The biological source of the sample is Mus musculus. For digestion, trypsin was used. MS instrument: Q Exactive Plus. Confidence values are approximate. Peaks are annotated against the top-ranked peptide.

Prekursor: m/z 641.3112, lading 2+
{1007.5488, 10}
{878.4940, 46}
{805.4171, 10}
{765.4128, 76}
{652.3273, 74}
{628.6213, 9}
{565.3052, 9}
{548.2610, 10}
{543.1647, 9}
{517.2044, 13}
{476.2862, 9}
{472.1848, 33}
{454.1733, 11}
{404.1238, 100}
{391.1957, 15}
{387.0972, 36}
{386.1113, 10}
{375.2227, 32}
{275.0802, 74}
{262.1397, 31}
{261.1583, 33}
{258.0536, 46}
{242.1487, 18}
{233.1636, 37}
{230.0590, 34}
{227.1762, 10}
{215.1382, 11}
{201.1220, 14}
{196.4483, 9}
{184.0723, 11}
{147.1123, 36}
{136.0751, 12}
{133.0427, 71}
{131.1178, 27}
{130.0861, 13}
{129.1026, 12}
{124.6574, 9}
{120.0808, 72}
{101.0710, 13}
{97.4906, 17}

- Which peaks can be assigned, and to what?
  147.1123 y1 +K, 262.1397 y2 +D, 375.2227 y3 +L, 565.3052 y4 +W[+3.9949], 652.3273 y5 +S, 765.4128 y6 +I, 878.4940 y7 +I, 1007.5488 y8 +E, 275.0802 b2 +C[+57.0215]N, 404.1238 b3 +E, 517.2044 b4 +I, 129.1026 y1-H2O, 130.0861 y1-NH3, 548.2610 y4-NH3, 258.0536 b2-NH3, 386.1113 b3-H2O, 387.0972 b3-NH3, 133.0427 a1, 201.1220 int(IS), 227.1762 int(II), 391.1957 int(ISW[+3.9949])

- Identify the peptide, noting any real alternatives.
  C[+57.0215]NEIISW[+3.9949]LDK
Confidence: 90%

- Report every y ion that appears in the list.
  y1, y2, y3, y4, y5, y6, y7 and y8.

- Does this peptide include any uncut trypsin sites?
  Zero missed sites.

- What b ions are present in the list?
  b2, b3 and b4.

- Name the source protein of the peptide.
  Heat shock cognate 71 kDa protein (Hspa8, P63017), residues 574 to 583.